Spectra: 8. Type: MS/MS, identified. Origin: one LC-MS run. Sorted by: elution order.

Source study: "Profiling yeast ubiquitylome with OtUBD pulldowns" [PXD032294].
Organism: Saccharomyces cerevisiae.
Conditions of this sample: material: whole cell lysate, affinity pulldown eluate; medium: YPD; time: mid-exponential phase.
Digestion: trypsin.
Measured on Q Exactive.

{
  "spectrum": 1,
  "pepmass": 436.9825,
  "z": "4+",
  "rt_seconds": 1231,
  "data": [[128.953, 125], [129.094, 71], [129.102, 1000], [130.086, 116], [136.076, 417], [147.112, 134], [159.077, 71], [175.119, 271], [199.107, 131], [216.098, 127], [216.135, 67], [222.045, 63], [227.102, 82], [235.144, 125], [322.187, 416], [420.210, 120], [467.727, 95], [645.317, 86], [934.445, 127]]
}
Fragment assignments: 147.112 = y1 +K; 420.210 = y4 +DAS; 934.445 = y9; 467.727 = y9^2; 216.135 = b2 +KS; 129.102 = y1-18; 130.086 = y1-17; 645.317 = y6-18; 199.107 = b2-17
Best candidate: KSQLKPEPSSDKDASK
Assignment confidence: 90%
Observed mass: 1743.901 Da

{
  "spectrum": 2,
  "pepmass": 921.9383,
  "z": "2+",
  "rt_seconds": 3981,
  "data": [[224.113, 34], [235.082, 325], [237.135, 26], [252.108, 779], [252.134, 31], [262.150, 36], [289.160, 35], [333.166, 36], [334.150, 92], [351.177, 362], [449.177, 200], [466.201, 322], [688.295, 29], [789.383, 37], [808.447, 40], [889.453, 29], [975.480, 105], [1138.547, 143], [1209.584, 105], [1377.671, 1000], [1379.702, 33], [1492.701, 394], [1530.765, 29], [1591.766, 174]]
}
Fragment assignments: 289.160 = y2 +NR; 789.383 = y7; 975.480 = y9 +SV; 1138.547 = y10 +Y; 1209.584 = y11 +A; 1377.671 = y13 +PA; 1492.701 = y14 +D; 1591.766 = y15 +V; 252.108 = b2 +NH; 351.177 = b3 +V; 466.201 = b4 +D; 235.082 = b2-17; 333.166 = b3-18; 334.150 = b3-17; 449.177 = b4-17; 224.113 = a2; 237.135 = internal HV
Best candidate: NHVDPAAYSVNVASENR
Assignment confidence: 99%
Observed mass: 1841.862 Da

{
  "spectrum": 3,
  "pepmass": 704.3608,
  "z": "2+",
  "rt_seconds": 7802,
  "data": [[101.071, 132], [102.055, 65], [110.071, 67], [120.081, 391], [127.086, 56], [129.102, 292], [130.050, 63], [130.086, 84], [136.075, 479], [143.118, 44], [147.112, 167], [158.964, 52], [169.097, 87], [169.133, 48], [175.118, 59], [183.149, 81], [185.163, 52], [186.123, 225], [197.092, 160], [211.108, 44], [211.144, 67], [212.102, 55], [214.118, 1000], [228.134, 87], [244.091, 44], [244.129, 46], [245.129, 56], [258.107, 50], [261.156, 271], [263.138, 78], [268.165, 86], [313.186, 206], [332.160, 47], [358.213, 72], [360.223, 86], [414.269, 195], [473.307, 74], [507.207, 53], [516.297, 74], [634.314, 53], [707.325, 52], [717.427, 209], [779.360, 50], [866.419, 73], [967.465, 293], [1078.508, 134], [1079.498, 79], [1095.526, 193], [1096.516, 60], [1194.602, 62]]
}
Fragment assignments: 147.112 = y1 +K; 261.156 = y2 +N; 360.223 = y3 +V; 473.307 = y4 +L; 717.427 = y6 +PF; 866.419 = y7 +C(mmts); 967.465 = y8 +T; 1095.526 = y9 +Q; 1194.602 = y10 +V; 214.118 = b2 +VN; 313.186 = b3 +V; 129.102 = y1-18; 130.086 = y1-17; 244.129 = y2-17; 1078.508 = y9-17; 197.092 = b2-17; 186.123 = a2; 228.134 = internal VQ; 245.129 = internal PF; 358.213 = internal PFL; 507.207 = internal C(mmts)PFL; 101.071 = Imm-Q; 120.081 = Imm-F
Best candidate: VNVQTC(mmts)PFLVNK
Assignment confidence: 99%
Observed mass: 1406.707 Da

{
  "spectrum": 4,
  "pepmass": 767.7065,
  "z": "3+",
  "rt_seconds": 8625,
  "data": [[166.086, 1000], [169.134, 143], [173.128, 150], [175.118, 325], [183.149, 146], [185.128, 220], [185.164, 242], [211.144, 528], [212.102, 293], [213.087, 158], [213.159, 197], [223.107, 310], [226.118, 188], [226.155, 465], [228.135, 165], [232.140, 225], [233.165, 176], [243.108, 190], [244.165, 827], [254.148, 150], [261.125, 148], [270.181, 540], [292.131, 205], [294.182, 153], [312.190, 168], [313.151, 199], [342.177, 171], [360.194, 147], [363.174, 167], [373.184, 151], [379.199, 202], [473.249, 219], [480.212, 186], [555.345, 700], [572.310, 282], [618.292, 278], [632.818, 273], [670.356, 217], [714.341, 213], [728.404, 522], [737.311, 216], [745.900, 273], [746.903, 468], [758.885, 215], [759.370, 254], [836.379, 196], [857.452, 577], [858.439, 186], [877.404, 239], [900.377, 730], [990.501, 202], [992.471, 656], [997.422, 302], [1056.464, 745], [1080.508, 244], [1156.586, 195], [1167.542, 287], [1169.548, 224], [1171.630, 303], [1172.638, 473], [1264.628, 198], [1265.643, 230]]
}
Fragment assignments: 480.212 = y4; 737.311 = y6 +QE; 900.377 = y7 +Y; 1056.464 = y9 +GV; 1169.548 = y10 +L; 342.177 = b3 +VNQ; 714.341 = b7; 877.404 = b8 +Y; 836.379 = y7-64; 992.471 = y9-64
Best candidate: VNQGSLDYLAALGVYQEDM(ox)AK
Assignment confidence: 90%
Observed mass: 2300.098 Da

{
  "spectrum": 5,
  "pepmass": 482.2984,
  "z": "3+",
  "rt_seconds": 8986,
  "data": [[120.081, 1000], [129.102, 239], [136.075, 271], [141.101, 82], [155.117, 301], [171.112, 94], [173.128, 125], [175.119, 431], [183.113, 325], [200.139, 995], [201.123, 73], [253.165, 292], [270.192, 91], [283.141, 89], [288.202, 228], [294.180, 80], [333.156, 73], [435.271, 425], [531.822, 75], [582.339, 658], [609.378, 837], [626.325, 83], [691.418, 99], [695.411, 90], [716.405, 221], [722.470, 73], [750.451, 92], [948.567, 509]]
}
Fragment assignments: 175.119 = y1 +R; 288.202 = y2 +I; 435.271 = y3 +F; 582.339 = y4 +F; 948.567 = y8; 609.378 = y10^2 +IR; 270.192 = y2-18; 200.139 = a2; 120.081 = Imm-F
Best candidate: NIIRPGVLFFIR
Assignment confidence: 99%
Observed mass: 1443.873 Da

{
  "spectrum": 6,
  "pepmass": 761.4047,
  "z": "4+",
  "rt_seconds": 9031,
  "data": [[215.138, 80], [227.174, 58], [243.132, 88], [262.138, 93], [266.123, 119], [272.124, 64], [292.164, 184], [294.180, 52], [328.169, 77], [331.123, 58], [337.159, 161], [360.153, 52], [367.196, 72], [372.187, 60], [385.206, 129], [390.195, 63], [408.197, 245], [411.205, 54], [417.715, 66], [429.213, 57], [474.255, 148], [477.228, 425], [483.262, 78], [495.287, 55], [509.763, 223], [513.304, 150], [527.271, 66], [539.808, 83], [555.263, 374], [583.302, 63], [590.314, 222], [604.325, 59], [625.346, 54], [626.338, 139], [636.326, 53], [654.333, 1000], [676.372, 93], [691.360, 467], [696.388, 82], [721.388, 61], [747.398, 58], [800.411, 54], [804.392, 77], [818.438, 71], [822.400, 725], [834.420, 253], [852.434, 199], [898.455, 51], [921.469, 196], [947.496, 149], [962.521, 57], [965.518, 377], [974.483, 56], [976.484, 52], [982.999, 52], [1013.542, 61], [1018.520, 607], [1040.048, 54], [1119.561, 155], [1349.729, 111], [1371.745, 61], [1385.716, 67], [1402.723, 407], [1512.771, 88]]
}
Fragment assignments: 262.138 = y2 +DK; 390.195 = y3 +Q; 477.228 = y4 +S; 590.314 = y5 +I; 691.360 = y6 +T; 822.400 = y7 +M; 921.469 = y8 +V; 1018.520 = y9 +P; 509.763 = y9^2; 1119.561 = y10 +T; 1402.723 = y13 +PSV; 982.999 = y18^2; 266.123 = b3 +GAH; 337.159 = b4 +A; 408.197 = b5 +A; 555.263 = b6 +F; 654.333 = b7 +V; 852.434 = b9 +PT; 965.518 = b10 +L; 483.262 = b10^2; 539.808 = b11^2 +L; 604.325 = b12^2 +E; 1349.729 = b14 +AA; 1512.771 = b15 +Y; 962.521 = b19^2; 818.438 = b24^3; 372.187 = y3-18; 804.392 = y7-18; 974.483 = y18-17^2; 636.326 = b7-18; 367.196 = b8-18^2; 834.420 = b9-18; 417.715 = b9-18^2; 947.496 = b10-18; 474.255 = b10-18^2; 527.271 = a6; 626.338 = a7; 215.138 = internal TL; 227.174 = internal LL; 243.132 = internal LE; 272.124 = internal EAA; 292.164 = internal YK; 328.169 = internal PVM; 331.123 = internal SQD; 385.206 = internal LEAA; 429.213 = internal TPVM
Best candidate: GAHAAFVPTLLEAAYKPSVTPVMTISQDK
Assignment confidence: 99%
Observed mass: 3041.590 Da

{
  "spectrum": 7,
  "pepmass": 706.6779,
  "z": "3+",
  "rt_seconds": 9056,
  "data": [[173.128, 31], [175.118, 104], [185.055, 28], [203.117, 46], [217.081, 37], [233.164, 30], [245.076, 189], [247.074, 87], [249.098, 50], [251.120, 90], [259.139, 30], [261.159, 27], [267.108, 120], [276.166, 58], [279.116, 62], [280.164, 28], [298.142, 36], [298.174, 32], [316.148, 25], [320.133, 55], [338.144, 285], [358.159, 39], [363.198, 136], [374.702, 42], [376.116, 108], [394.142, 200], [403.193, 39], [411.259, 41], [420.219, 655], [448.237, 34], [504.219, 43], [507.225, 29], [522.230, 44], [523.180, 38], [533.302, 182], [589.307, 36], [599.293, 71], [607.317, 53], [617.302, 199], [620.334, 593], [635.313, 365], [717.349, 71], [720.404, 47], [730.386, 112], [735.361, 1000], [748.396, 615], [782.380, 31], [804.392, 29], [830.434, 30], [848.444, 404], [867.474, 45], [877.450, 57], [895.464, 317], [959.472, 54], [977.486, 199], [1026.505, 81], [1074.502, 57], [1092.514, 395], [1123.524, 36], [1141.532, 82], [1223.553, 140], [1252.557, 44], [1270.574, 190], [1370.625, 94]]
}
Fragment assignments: 175.118 = y1 +R; 276.166 = y2 +T; 363.198 = y3 +S; 420.219 = y4 +G; 533.302 = y5 +I; 620.334 = y6 +S; 735.361 = y7 +D; 848.444 = y8 +I; 977.486 = y9 +E; 1092.514 = y10 +D; 1223.553 = y11 +M; 1370.625 = y12 +F; 267.108 = b2 +EH; 338.144 = b3 +A; 522.230 = b5 +PS; 635.313 = b6 +I; 748.396 = b7 +I; 374.702 = b7^2; 895.464 = b8 +F; 448.237 = b8^2; 1026.505 = b9 +M; 1141.532 = b10 +D; 1270.574 = b11 +E; 259.139 = y2-17; 403.193 = y4-17; 717.349 = y7-18; 830.434 = y8-18; 959.472 = y9-18; 1074.502 = y10-18; 249.098 = b2-18; 320.133 = b3-18; 504.219 = b5-18; 617.302 = b6-18; 730.386 = b7-18; 877.450 = b8-18; 1123.524 = b10-18; 1252.557 = b11-18; 607.317 = a6; 720.404 = a7; 867.474 = a8; 217.081 = internal DE-28; 233.164 = internal IF-28; 245.076 = internal DE; 247.074 = internal MD; 251.120 = internal FM-28; 261.159 = internal IF; 279.116 = internal FM; 280.164 = internal PSI-18; 298.174 = internal PSI; 316.148 = internal IDS; 358.159 = internal DEI; 376.116 = internal MDE; 394.142 = internal FMD; 411.259 = internal PSII; 507.225 = internal IFMD
Best candidate: EHAPSIIFMDEIDSIGSTR
Assignment confidence: 99%
Observed mass: 2117.012 Da

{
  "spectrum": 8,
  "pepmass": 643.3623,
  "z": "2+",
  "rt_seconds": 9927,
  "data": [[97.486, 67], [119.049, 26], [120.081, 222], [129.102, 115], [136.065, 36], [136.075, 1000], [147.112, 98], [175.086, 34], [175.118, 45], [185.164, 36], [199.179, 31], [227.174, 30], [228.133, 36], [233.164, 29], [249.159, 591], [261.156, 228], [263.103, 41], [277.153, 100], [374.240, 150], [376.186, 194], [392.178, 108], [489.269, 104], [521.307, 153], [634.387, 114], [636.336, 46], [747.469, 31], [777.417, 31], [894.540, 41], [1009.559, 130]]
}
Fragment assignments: 147.112 = y1 +K; 261.156 = y2 +N; 374.240 = y3 +L; 521.307 = y4 +F; 634.387 = y5 +I; 747.469 = y6 +L; 894.540 = y7 +F; 1009.559 = y8 +D; 277.153 = b2 +YL; 392.178 = b3 +D; 129.102 = y1-18; 249.159 = a2; 199.179 = internal LI-28; 227.174 = internal LI; 228.133 = internal LN; 263.103 = internal DF; 376.186 = internal LDF; 489.269 = internal LDFL; 120.081 = Imm-F; 136.075 = Imm-Y
Best candidate: YLDFLIFLNK
Assignment confidence: 99%
Observed mass: 1284.710 Da